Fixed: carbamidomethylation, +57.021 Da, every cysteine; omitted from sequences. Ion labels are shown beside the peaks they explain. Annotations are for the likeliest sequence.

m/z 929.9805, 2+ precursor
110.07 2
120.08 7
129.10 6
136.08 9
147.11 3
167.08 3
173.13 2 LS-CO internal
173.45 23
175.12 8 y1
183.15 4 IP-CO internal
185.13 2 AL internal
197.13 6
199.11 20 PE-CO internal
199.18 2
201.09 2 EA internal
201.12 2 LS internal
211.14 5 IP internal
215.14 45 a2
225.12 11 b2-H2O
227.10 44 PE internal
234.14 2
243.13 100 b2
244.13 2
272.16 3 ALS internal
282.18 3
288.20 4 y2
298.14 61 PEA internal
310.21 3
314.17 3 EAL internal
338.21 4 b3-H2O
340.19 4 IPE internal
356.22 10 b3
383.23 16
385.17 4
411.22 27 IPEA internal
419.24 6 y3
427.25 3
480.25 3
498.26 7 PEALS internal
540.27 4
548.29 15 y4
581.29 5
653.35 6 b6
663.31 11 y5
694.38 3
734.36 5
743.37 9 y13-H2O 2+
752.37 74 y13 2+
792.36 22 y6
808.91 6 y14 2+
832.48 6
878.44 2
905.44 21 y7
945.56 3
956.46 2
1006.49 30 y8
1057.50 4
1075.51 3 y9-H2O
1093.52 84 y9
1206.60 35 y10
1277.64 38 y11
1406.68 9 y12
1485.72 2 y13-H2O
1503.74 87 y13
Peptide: ELIPEALSTLEDEMLR
Conf.: 99%
Mods: none | Monoisotopic mass: 1857.9394 Da | Mass error: +3.8 ppm | Bond coverage: 14 of 15 | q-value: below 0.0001 | Protein match: Ribosome-binding factor A (rbfA, A0AA86DYP6) | Position in protein: 17-32 | Measured neutral mass: 1857.946 Da | Order taken from the database: E1-L2

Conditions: The study covers Sulfurospirillum multivorans and Sulfurospirillum cavolei NBRC 109482. Recorded for this sample: material: cells; extract: crude extract, short SDS gel cleanup. Protease used: trypsin. Acquired on Orbitrap Fusion with HCD.